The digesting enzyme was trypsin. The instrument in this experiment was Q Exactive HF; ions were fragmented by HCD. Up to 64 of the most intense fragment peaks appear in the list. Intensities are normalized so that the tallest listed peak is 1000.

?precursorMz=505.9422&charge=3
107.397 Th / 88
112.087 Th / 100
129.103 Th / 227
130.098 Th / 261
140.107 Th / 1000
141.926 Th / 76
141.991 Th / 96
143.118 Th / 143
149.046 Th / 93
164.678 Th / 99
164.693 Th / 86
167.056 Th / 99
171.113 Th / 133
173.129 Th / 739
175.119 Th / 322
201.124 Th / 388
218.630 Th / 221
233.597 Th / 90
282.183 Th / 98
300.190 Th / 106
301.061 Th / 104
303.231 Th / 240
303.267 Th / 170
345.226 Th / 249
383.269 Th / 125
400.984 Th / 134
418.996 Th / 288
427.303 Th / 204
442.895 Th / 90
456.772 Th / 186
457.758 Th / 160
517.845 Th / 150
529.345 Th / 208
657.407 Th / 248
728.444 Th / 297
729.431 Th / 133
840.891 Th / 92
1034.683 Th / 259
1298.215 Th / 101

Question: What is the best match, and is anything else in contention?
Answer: TVVAGSSDAAQK[+56.0262]AVR
Conf.: strong

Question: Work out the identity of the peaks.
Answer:
175.12  y1
345.23  y3
529.35  y4
657.41  y5
728.44  y6
457.76  y8 2+
201.12  b2
300.19  b3
282.18  b3-H2O
173.13  a2
112.09  R-NH3 immonium